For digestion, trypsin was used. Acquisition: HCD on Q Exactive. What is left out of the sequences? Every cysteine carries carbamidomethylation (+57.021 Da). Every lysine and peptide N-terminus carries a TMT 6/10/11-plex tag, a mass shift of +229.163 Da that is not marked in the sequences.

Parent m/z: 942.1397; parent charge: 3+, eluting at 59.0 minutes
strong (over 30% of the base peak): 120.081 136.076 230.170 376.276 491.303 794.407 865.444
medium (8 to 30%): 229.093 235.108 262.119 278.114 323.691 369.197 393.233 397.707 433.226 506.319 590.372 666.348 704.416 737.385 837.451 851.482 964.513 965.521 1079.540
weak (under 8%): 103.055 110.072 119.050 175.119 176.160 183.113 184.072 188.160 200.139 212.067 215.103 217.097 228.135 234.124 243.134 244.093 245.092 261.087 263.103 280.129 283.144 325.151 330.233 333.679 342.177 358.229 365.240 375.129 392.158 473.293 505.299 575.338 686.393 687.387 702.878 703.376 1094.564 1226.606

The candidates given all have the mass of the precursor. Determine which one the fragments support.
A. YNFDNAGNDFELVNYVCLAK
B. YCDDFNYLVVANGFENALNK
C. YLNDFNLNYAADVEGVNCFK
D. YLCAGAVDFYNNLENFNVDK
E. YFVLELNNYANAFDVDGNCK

D - YLCAGAVDFYNNLENFNVDK. b and y ions matched: 2 for A, 3 for B, 3 for C, 16 for D and 2 for E.

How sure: near certain, 99%
Ion assignments:
| m/z | ion |
|---|---|
| 376.276 | y1 +K |
| 491.303 | y2 +D |
| 590.372 | y3 +V |
| 704.416 | y4 +N |
| 851.482 | y5 +F |
| 965.521 | y6 +N |
| 1094.564 | y7 +E |
| 393.233 | b1 +Y |
| 506.319 | b2 +L |
| 666.348 | b3 +C |
| 737.385 | b4 +A |
| 794.407 | b5 +G |
| 865.444 | b6 +A |
| 964.513 | b7 +V |
| 1079.540 | b8 +D |
| 1226.606 | b9 +F |
| 473.293 | y2-H2O |
| 687.387 | y4-NH3 |
| 365.240 | a1 |
| 837.451 | a6 |
| 200.139 | NL-CO internal |
| 215.103 | VD internal |
| 228.135 | NL internal |
| 229.093 | NN internal |
| 234.124 | NF-CO internal |
| 235.108 | DF-CO internal |
| 243.134 | LE internal |
| 244.093 | EN internal |
| 262.119 | NF internal |
| 263.103 | DF internal |
| 278.114 | YN internal |
| 342.177 | NNL internal |
| 392.158 | YNN internal |
| 120.081 | Imm-F |
| 136.076 | Imm-Y |
| 230.170 | cleaved tag |